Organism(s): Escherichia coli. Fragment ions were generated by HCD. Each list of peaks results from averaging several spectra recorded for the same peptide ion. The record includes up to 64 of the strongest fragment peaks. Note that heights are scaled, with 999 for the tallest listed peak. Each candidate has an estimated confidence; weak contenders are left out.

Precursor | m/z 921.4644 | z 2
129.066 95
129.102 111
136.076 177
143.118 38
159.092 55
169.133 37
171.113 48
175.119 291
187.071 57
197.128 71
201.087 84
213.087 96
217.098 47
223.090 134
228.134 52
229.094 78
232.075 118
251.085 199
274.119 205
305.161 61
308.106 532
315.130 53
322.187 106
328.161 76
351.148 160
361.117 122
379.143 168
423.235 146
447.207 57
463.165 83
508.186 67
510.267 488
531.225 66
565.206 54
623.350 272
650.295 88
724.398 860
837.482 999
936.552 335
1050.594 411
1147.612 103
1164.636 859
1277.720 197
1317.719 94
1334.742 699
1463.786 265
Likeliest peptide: FCGAEGLNNVITLSTFR, probability 0.99
Modified residues: none
Chemical formula: C81H128N22O25S
Monoisotopic mass: 1840.9142 Da
Bond coverage: 15 of 16
Identified fragments:
m/z 129.066: int. GA
m/z 143.118: int. GL-CO
m/z 171.113: int. GL
m/z 175.119: y1
m/z 187.071: int. EG
m/z 201.087: int. AE
m/z 223.090: a2
m/z 228.134: int. LN
m/z 229.094: int. NN
m/z 232.075: int. CGA
m/z 251.085: b2
m/z 305.161: y2-NH3
m/z 308.106: b3
m/z 315.130: int. GAEG
m/z 322.187: y2
m/z 328.161: int. NNV
m/z 351.148: a4
m/z 361.117: int. CGAE
m/z 379.143: b4
m/z 423.235: y3
m/z 508.186: b5
m/z 510.267: y4
m/z 565.206: b6
m/z 623.350: y5
m/z 724.398: y6
m/z 837.482: y7
m/z 936.552: y8
m/z 1050.594: y9
m/z 1147.612: y10-NH3
m/z 1164.636: y10
m/z 1277.720: y11
m/z 1317.719: y12-NH3
m/z 1334.742: y12
m/z 1463.786: y13